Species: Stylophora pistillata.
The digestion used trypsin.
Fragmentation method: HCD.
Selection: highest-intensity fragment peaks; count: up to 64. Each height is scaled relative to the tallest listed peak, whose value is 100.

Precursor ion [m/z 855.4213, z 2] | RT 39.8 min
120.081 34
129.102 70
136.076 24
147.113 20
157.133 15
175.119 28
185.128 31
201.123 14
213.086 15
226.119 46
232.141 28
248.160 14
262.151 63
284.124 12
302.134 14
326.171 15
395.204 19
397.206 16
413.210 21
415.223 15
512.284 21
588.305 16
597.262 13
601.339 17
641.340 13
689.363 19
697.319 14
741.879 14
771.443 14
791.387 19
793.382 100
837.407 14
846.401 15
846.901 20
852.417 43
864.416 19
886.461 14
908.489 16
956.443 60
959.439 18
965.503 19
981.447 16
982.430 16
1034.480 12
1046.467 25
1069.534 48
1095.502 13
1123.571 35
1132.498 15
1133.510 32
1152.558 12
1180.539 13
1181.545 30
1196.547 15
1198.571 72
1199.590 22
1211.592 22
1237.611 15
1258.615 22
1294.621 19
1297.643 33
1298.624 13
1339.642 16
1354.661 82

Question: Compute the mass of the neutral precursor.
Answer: 1708.828 Da, obtained as 2 × (m/z − 1.00728).

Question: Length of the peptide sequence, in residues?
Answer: 15 residues in total.

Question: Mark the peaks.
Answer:
175.12,y1 +R
262.15,y2 +S
597.26,y5 +GYD
793.38,y7 +PV
956.44,y8 +Y
1069.53,y9 +L
1198.57,y10 +E
1297.64,y11 +V
1354.66,y12 +G
741.88,y13^2+ +K
413.21,b4
512.28,b5 +V
1181.55,y10-NH3
395.20,b4-H2O
136.08,Imm-Y

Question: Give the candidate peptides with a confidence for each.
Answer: (ac)-ANKGVELYPVGYDSR
Certainty: 90%

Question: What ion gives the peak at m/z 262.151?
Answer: For m/z 262.151, the assignment is y2: the last 2 residues (SR), charge 1+.

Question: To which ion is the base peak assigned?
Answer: m/z 793.382 represents y7, namely the last 7 residues (PVGYDSR), charge 1+.

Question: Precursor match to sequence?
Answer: From the calculated m/z, 855.4283, an error of -8.2 ppm follows.